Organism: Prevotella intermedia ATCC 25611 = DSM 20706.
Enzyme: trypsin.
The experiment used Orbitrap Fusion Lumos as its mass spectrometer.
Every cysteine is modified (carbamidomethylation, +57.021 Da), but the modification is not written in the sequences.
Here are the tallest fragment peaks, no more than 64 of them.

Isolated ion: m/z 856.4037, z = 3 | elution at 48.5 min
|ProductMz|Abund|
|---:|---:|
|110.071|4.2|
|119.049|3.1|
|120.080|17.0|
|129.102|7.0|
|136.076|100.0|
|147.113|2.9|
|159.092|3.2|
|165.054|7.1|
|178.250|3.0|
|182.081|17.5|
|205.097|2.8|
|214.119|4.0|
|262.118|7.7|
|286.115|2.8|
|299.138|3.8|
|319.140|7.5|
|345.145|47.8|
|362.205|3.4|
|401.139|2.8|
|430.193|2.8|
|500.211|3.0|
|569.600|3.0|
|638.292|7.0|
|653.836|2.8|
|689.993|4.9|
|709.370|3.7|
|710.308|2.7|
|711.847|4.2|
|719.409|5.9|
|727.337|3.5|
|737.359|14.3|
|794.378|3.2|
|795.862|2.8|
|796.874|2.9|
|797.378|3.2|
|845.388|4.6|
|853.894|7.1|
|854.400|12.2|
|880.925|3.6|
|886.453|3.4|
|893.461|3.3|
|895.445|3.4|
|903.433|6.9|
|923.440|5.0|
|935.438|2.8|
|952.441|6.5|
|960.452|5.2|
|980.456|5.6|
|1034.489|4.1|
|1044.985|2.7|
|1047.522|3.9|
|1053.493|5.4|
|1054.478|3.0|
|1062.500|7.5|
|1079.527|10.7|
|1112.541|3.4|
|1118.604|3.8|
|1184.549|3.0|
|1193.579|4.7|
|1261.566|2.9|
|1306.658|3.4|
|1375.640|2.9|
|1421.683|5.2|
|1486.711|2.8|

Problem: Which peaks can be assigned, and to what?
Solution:
imm(Y): 136.076
y2: 345.145
y1: 182.081
imm(F): 120.080
b7: 737.359
b16 2+ iso1: 854.400
b10: 1079.527
internal NF: 262.118
b20 2+: 1062.500
internal NFG: 319.140
b16 2+: 853.894
b6: 638.292
b17 2+: 903.433
b9: 980.456
b20-H2O 2+: 1053.493
b18 2+: 960.452
b13: 1421.683
b8: 923.440
b11: 1193.579
b16-NH3 2+: 845.388
imm(H): 110.071
internal VN: 214.119
a8: 895.445
b12: 1306.658
imm(W): 159.092
y21 3+: 794.378
b15 2+ iso1: 797.378
b22-H2O 2+: 1184.549
b15 2+: 796.874
y11: 1261.566
b4: 430.193
b12 2+: 653.836
internal GNN: 286.115
internal DGNN: 401.139
internal FG: 205.097

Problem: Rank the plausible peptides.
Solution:
- ADKDAHVWGVNLDGNNVNFGVYY - 99%